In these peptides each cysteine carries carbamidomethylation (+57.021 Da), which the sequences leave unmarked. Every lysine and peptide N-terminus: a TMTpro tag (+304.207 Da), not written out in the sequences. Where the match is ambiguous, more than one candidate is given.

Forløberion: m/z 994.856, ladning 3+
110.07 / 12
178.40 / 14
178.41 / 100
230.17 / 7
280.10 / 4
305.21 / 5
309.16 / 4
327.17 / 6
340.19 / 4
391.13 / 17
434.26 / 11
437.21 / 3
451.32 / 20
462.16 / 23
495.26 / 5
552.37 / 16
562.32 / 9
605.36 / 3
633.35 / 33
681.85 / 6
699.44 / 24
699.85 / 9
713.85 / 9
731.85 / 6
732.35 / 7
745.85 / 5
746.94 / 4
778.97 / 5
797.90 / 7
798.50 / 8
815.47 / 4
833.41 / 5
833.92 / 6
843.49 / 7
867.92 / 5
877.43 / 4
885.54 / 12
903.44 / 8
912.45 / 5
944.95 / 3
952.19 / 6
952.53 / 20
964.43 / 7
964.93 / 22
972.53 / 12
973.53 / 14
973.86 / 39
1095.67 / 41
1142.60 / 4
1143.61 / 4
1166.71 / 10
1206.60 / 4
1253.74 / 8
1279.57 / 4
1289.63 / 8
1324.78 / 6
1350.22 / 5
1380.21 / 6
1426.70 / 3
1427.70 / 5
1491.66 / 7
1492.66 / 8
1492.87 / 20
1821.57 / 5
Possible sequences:
1. EQAPLEM(ox)SM(ox)HPAASAPLSVFTK (prob. 99%)
Formula: C119[13C]14H214N28[15N]4O40S2
Calculated monoisotopic mass: 2981.5488 Da
Intensity explained: 51%
Cleavages seen: 17 of 21
Source protein: Transcription initiation factor TFIID subunit 2 (TAF2, Q6P1X5)
Location: 1115-1136
Observed mass: 2981.546 Da
Annotated peaks: 110.07: imm. H; 305.21: whole tag; 327.17: PAAS internal; 340.19: PLE internal; 434.26: b1; 451.32: y1; 495.26: PAASAP internal; 552.37: y2; 562.32: b2; 605.36: a3; 633.35: b3; 699.44: y3; 745.85: b10²⁺; 746.94: y12²⁺; 798.50: y4; 815.47: y13²⁺; 843.49: b5; 885.54: y5; 972.53: b6; 973.53: prec-CH4SO³⁺; 973.86: prec-CH4SO³⁺+i; 1095.67: y7; 1142.60: b8-CH4SO; 1143.61: b8-CH4SO+i; 1166.71: y8; 1206.60: b8; 1253.74: y9; 1289.63: b9-CH4SO; 1324.78: y10; 1426.70: b10-CH4SO; 1427.70: b10-CH4SO+i; 1492.87: y12

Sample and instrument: The sample derives from Homo sapiens. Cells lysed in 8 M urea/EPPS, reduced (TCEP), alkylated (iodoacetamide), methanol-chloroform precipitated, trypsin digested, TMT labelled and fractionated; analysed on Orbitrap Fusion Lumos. Proteins were proteolysed with trypsin. Instrument used: Orbitrap Fusion Lumos. Fragmentation used: HCD.